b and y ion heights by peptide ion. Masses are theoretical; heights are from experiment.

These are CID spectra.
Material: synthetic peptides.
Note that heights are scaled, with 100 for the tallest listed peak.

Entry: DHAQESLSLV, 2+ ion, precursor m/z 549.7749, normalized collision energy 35
231.170	25	y2
253.093	3	b2
291.119	1	b5^2+
318.202	26	y3
324.130	1	b3
334.635	1	b6^2+
431.286	8	y4
452.189	11	b4
491.235	99	b9^2+
518.318	19	y5
581.231	21	b5
647.361	7	y6
668.263	12	b6
775.420	2	y7
781.348	83	b7
846.457	2	y8
868.380	100	b8
981.464	45	b9
983.516	2	y9

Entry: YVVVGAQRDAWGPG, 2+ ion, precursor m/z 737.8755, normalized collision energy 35
230.114	18	y3
263.139	9	b2
362.207	15	b3
416.193	22	y4
437.251	1	b8^2+
443.712	1	y8^2+
461.276	6	b4
479.230	1	y9^2+
487.230	3	y5
507.741	2	y10^2+
518.297	3	b5
530.283	2	b10^2+
557.275	15	y11^2+
589.334	6	b6
602.257	11	y6
606.810	15	y12^2+
623.322	12	b11^2+
651.833	25	b12^2+
656.344	1	y13^2+
700.359	18	b13^2+
717.393	6	b7
758.358	15	y7
873.494	10	b8
886.417	16	y8
957.454	11	y9
988.521	8	b9
1014.475	51	y10
1059.558	62	b10
1113.544	19	y11
1212.612	7	y12
1245.637	100	b11
1302.659	46	b12
1399.712	1	b13

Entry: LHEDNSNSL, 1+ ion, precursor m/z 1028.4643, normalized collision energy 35
333.177	1	y3
380.193	21	b3
420.209	1	y4
495.220	29	b4
534.252	2	y5
609.263	31	b5
649.279	4	y6
696.295	39	b6
778.321	26	y7
810.338	78	b7
897.370	100	b8
915.380	42	y8

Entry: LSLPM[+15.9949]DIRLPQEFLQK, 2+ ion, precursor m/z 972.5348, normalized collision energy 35
275.171	4	y2
388.255	9	y3
411.260	4	b4
528.299	2	b9^2+
535.324	27	y4
558.296	6	b5
576.826	4	b10^2+
636.377	20	y10^2+
664.366	14	y5
673.323	22	b6
693.891	4	y11^2+
705.376	4	b12^2+
767.408	5	y12^2+
786.407	10	b7
792.425	27	y6
815.935	78	y13^2+
835.453	17	b14^2+
872.477	39	y14^2+
889.478	53	y7
899.482	16	b15^2+
915.993	12	y15^2+
942.508	100	b8
1002.562	17	y8
1055.592	52	b9
1152.645	7	b10
1158.663	25	y9
1271.747	85	y10
1280.703	12	b11
1386.774	10	y11
1409.746	18	b12
1556.814	12	b13
1630.862	9	y13
1669.898	35	b14
1743.946	1	y14
1797.957	6	b15

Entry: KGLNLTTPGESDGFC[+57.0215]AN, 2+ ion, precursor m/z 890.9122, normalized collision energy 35
299.208	1	b3
364.129	5	y3
413.245	1	b8^2+
413.251	1	b4
506.277	1	b10^2+
511.197	1	y4
526.335	5	b5
568.218	2	y5
607.307	1	b12^2+
627.382	17	b6
683.245	4	y6
709.352	2	b14^2+
728.430	94	b7
770.277	11	y7
789.367	11	b15^2+
824.885	23	b16^2+
882.504	1	b9
899.320	1	y8
956.341	2	y9
1011.547	16	b10
1053.394	100	y10
1098.579	7	b11
1154.442	20	y11
1213.606	8	b12
1255.490	5	y12
1270.627	3	b13
1368.574	2	y13
1417.696	19	b14
1482.617	1	y14
1577.726	2	b15
1595.701	1	y15
1648.764	1	b16
1652.722	1	y16